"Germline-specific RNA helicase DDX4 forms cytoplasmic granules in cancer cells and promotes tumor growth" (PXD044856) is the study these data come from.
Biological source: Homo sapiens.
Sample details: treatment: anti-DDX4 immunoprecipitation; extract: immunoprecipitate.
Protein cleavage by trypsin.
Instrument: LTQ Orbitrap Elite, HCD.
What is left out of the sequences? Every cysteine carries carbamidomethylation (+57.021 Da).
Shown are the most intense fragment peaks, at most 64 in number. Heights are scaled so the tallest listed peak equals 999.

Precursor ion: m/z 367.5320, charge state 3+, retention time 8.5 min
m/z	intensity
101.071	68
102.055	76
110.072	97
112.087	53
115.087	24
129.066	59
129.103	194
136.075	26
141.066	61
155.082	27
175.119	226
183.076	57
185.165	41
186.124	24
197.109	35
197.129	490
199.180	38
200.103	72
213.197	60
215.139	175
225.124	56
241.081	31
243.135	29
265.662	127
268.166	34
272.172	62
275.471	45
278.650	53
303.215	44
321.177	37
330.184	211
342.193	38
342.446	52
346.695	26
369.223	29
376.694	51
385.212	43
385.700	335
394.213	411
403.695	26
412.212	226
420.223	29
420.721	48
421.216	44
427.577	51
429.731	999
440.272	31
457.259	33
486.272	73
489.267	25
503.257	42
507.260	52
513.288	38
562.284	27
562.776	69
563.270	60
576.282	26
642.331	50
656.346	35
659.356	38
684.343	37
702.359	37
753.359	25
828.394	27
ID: ELAQEQARR (very high, 99%)
Modified residues: none
Chemical formula: C44H77N17O16
Calculated monoisotopic mass: 1099.5734 Da
Share of listed intensity explained: 56%
Backbone bonds with an ion: 6 of 8
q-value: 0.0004
Protein: Plectin (PLEC, Q15149)
Order not shown by the fragments: Q6-R8
Annotated peaks: 101.071: immonium Q | 102.055: a1 | 112.087: immonium R-NH3 | 175.119: y1 | 200.103: AQ internal | 215.139: a2 | 225.124: b2-H2O | 243.135: b2 | 265.662: y4(2+) | 321.177: y5-H2O(2+) | 330.184: y5(2+) | 385.212: y6-H2O(2+) | 385.700: y6-NH3(2+) | 394.213: y6(2+) | 420.721: y7-H2O(2+) | 421.216: y7-NH3(2+) | 429.731: y7(2+) | 486.272: y8(2+) | 513.288: y4-NH3 | 642.331: y5-NH3 | 659.356: y5